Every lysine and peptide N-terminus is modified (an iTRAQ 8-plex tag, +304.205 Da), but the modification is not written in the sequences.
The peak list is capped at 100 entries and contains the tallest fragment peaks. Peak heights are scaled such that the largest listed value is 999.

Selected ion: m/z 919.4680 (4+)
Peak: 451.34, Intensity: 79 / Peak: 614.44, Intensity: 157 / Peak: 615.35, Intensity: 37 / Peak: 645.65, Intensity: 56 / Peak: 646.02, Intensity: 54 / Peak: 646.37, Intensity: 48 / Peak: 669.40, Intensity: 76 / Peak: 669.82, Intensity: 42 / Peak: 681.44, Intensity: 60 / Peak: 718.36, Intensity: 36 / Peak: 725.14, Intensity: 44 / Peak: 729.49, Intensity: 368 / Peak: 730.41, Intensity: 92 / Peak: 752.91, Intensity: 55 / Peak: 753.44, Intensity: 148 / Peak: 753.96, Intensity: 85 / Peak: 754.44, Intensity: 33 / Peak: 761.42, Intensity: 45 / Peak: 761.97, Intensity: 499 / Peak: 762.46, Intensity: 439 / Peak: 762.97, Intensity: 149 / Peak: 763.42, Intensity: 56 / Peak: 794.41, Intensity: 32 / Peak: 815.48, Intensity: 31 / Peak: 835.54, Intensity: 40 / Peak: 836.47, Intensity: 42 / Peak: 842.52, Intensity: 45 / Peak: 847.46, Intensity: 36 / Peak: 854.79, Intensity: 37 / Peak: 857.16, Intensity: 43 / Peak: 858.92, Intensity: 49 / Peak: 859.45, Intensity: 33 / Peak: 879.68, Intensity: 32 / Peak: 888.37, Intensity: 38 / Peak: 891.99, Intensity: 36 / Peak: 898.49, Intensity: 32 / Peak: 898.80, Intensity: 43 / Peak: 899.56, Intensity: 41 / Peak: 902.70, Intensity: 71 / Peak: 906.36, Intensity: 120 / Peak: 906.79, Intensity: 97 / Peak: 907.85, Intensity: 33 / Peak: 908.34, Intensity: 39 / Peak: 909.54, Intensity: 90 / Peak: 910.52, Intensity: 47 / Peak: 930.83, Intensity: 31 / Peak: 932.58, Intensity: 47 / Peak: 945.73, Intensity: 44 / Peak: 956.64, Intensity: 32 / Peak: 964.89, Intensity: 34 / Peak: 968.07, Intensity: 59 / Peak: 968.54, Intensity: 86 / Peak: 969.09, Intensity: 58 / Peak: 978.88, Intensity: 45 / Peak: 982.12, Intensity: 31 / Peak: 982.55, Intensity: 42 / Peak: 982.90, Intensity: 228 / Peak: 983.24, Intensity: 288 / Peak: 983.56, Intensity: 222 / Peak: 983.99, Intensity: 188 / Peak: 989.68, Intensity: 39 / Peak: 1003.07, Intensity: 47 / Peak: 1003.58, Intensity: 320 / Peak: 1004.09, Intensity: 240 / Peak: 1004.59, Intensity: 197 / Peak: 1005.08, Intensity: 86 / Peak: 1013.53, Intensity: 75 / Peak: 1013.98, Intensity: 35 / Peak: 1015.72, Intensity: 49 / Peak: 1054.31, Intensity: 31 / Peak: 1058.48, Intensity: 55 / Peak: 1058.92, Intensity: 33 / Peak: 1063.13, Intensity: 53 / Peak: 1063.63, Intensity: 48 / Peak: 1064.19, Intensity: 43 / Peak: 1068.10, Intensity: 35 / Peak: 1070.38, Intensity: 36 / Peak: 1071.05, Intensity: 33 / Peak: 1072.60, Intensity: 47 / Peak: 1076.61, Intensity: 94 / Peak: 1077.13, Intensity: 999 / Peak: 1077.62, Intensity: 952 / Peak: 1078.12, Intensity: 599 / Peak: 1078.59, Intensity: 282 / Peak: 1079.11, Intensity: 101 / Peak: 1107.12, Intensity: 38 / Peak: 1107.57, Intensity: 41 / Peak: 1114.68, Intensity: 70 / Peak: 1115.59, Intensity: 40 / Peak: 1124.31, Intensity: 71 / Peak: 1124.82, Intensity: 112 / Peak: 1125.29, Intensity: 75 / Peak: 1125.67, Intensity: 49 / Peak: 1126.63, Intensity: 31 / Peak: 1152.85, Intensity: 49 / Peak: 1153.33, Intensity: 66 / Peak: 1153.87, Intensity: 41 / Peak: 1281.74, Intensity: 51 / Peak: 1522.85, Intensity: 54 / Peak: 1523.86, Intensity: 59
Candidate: FSKEEIDQMFAAFPPDVTGNLDYK
ID confidence: almost certain, 99%
Modified residues: only the fixed ones | Formula: C147[13C]21H256N37[15N]3O49S | Precursor error: -18.4 ppm | Intensity explained: 29% | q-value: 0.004 | Neutral mass: 3673.843 Da
Peak annotations: 451.34 = y1, 614.44 = y2, 729.49 = y3, 730.41 = y3+i, 761.97 = y11^2, 835.54 = y12^2, 842.52 = y4, 906.36 = y14^2, 956.64 = y5, 1003.58 = b12^2, 1013.53 = y6, 1077.13 = b13^2, 1114.68 = y7, 1115.59 = y7+i, 1522.85 = y11, 1523.86 = y11+i

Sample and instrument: Source organism: Rattus norvegicus. Conditions of this sample: strain: Sprague Dawley; material: primary neonatal cardiomyocytes; treatment: anti-Flag immunoprecipitation; medium: DMEM/F12 with 10% fetal bovine serum; mixed conditions: 3 Flag-MEF2A transfected and 3 non-transfected control IPs. Digested with trypsin. Spectra were acquired by CID fragmentation; the instrument was Orbitrap Fusion. Fragments were measured at unit resolution, so match them within 0.5 m/z.